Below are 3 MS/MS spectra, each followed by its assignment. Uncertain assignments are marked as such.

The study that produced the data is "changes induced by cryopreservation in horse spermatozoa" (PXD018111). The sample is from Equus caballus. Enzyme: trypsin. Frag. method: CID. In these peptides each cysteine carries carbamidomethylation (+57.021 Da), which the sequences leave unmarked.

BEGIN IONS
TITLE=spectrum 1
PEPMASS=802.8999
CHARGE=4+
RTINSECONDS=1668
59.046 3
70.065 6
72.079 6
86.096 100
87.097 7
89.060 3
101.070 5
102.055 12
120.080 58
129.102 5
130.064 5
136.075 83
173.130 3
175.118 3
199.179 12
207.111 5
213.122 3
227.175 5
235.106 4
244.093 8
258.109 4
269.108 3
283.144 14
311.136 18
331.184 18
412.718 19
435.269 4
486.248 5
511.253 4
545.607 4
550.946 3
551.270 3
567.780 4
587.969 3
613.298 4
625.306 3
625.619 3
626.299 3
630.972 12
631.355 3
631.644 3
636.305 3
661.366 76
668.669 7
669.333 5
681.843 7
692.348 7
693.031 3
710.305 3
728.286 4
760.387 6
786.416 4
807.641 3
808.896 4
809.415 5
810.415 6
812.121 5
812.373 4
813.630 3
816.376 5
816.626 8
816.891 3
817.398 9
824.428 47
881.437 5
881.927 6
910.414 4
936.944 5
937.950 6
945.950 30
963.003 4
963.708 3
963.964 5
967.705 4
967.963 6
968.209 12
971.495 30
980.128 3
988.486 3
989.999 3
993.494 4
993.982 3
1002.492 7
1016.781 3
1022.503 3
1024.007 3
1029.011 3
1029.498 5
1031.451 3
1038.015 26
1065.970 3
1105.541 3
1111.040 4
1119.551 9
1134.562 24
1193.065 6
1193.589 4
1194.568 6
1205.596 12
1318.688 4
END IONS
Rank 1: EGIHAQQKEPMIGVN[Deamidated]QELAYFYPELFR
Probability: 0.90
Not ruled out: none in contention
Elemental formula: C147H218N36O43S | Organism: Bos taurus | Order taken from the database: E1-Q6, Q7-E9, P10-M11, G13-N15, P23-E24, L25-F26
Peaks accounted for:
Imm-P: 70.065
Imm-V: 72.079
Imm-L/I: 86.096
Imm-Q: 101.070
a(1)+: 102.055
Imm-F: 120.080
Imm-Y: 136.075
y(1)+: 175.118
internal-AY-CO: 207.111
internal-AY: 235.106
internal-N[Deamidated]Q: 244.093
internal-QE: 258.109
internal-YF-CO: 283.144
internal-YF: 311.136
y(5)++: 331.184
y(6)++: 412.718
y(3)+: 435.269
y(7)++: 486.248
b(9)++: 511.253
b(10)-NH3++: 551.270
y(8)++: 567.780
b(16)+++: 587.969
internal-PMIGVN[Deamidated]: 613.298
b(11)++: 625.306
b(17)+++: 630.972
b(6)+: 636.305
y(5)+: 661.366
b(18)+++: 668.669
b(12)++: 681.843
b(19)+++: 692.348
b(15)-NH3++: 808.896
b(15)++: 817.398
y(6)+: 824.428
b(16)++: 881.437
b(17)-H2O++: 936.944
b(17)++: 945.950
y(7)+: 971.495
b(18)-H2O++: 993.494
b(18)-NH3++: 993.982
b(18)++: 1002.492
b(19)-H2O++: 1029.011
b(19)-NH3++: 1029.498
b(19)++: 1038.015
b(20)-NH3++: 1111.040
b(20)++: 1119.551
y(8)+: 1134.562
b(21)++: 1193.065
y(9)+: 1205.596
y(10)+: 1318.688

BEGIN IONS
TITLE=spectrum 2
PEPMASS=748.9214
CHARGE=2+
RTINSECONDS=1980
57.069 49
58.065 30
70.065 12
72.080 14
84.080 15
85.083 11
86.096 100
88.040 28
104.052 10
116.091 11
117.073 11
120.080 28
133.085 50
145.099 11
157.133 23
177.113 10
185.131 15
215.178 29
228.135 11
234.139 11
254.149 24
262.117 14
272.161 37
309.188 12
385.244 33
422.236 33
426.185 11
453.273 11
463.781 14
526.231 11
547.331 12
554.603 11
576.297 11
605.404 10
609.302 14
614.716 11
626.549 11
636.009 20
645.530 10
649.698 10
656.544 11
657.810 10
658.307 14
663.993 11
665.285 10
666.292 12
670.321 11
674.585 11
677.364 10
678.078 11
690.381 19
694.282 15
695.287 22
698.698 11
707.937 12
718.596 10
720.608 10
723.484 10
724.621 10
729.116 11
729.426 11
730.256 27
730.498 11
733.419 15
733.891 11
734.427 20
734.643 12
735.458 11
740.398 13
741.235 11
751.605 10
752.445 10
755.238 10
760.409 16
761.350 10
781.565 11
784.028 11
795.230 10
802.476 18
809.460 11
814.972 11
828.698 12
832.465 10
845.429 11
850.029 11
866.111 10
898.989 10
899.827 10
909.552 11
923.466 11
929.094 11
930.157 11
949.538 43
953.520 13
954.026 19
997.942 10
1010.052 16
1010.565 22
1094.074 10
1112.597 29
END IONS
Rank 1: ASLLYFILSDLNK
Probability: 0.65
Not ruled out: none in contention
Peaks accounted for:
Imm-K-NH3: 84.080
Imm-L/I: 86.096
Imm-D: 88.040
Imm-F: 120.080
b(3)-H2O+: 254.149
b(3)+: 272.161
b(4)+: 385.244
y(5)+: 576.297
b(6)-H2O+: 677.364
prec-NH3++: 740.398
y(7)+: 802.476
y(8)+: 949.538
y(9)+: 1112.597

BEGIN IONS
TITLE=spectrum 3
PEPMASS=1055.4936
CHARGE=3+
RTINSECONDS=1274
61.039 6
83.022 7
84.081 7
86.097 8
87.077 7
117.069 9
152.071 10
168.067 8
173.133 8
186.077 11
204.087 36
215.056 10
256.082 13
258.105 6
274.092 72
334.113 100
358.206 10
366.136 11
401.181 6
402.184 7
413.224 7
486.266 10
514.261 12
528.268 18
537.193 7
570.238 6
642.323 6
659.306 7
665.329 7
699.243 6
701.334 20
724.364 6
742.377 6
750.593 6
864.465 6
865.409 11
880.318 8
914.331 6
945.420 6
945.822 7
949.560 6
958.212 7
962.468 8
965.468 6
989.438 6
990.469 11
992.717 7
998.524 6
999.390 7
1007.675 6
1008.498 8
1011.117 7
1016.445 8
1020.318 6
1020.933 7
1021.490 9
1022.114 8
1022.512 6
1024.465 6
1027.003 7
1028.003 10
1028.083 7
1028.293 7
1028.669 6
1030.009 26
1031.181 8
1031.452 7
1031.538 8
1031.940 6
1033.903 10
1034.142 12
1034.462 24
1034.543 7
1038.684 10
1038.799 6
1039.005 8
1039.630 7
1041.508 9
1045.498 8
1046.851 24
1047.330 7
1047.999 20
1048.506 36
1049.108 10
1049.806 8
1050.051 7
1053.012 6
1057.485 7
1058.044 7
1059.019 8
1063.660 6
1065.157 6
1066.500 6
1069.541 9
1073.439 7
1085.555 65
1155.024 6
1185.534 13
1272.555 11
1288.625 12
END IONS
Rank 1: VDWLQSQNGVCKVDVYSPGDSQPQDWR with an M+1 precursor
Probability: 0.40
Not ruled out: VDWLQSQN[Deamidated]GVCKVDVYSPGDSQPQDWR, 0.35
Deamidation and a 13C precursor both add about 1 Da.
Peaks accounted for, taking the likeliest candidate:
Imm-K-NH3: 84.081
Imm-L/I: 86.097
b(3)+: 401.181
a(4)+: 486.266
b(4)+: 514.261
b(5)+: 642.323
y(5)+: 701.334
y(8)+: 1031.452
y(10)+: 1185.534
y(11)+: 1272.555